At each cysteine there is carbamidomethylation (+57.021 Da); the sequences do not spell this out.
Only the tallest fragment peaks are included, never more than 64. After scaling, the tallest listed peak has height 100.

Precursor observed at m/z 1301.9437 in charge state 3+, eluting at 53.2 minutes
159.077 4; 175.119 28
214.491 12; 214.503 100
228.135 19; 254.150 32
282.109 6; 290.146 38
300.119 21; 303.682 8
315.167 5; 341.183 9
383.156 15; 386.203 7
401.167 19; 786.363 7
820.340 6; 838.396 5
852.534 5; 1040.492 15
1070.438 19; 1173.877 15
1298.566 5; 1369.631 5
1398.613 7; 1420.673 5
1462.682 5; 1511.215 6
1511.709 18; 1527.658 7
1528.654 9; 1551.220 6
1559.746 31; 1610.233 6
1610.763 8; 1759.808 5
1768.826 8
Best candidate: ASLNPSDTPPSVVNEDFLHDLKETNISYSQEADDR (90%)
PTMs: none; Elemental formula: C166H255N45O64; Monoisotopic mass: 3902.8082 Da; Bonds covered: 13 of 34; Protein's organism: Homo sapiens; Measured neutral mass: 3902.809 Da; Order taken from the database: A1-S2, L3-N4, P5-T8, S11-V12, V13-D20, L21-K22, T24-I26, S27-Y28, S29-D33
Annotated peaks: 159.08 = b2, 175.12 = y1, 228.14 = internal-LN, 254.15 = b3-H2O, 282.11 = internal-PSD-H2O, 290.15 = y2, 300.12 = internal-PSD, 315.17 = internal-SLN, 386.20 = b4, 401.17 = internal-PSDT, 786.36 = b8, 820.34 = y7, 1070.44 = y9, 1369.63 = y23^2+, 1398.61 = y12, 1462.68 = y25^2+, 1511.22 = y26^2+, 1511.71 = y26^2+ isotope, 1527.66 = y13, 1528.65 = y13 isotope, 1551.22 = y27-NH3^2+, 1559.75 = y27^2+, 1759.81 = y31^2+, 1768.83 = y15

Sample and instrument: Monoclonal antibodies were used to immunoprecipitate their target proteins from cell culture extracts, maize or zebrafish tissue lysates. The specific bands, identified by comparison with a negative antibody control on SDS-PAGE and Western blot, were excised and analysed by LC-MS/MS to identify the antigen. The proteins had been digested by trypsin. Ions fragmented via HCD.